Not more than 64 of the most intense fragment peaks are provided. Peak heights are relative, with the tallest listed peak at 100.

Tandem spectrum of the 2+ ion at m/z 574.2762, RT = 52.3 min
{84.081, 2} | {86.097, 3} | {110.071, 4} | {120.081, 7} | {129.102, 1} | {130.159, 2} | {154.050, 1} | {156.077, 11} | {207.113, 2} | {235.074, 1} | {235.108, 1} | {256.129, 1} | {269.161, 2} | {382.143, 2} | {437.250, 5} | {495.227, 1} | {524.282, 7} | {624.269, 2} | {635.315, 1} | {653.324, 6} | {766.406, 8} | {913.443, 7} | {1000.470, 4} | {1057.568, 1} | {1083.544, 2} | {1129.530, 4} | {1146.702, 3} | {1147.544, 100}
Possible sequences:
1) FSM[Oxidation]LESPALH (99%)
Molecular formula: C51H78N12O16S; Monoisotopic mass: 1146.5379 Da; Precursor error: -0.1 ppm; Share of listed intensity explained: 90%; Bonds covered: 8 of 9; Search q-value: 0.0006; Protein: Nuclear pore complex protein Nup153 (NUP153, P49790); Position in protein: 138-147
Assigned peaks: 1147.544 = prec | 156.077 = y1 | 766.406 = y7 | 913.443 = y8 | 120.081 = immonium F | 524.282 = y5 | 653.324 = y6 | 437.250 = y4 | 110.071 = immonium H | 1000.470 = y9 | 86.097 = immonium L/I | 382.143 = b3 | 269.161 = y2 | 624.269 = b5 | 207.113 = a2 | 256.129 = internal SPA | 635.315 = y6-H2O | 495.227 = b4 | 235.108 = b2

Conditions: Source species: Homo sapiens. Experimental condition: run type: fraction series; strain: SK-N-MC expressing HLA-A*02:01; material: cells; health: Ewing sarcoma; treatment: untreated; extract: HLA class I peptides (bb7.2 immunoprecipitation); fraction: 2. The peptides were not produced by a protease digestion step. Spectra from Orbitrap Fusion.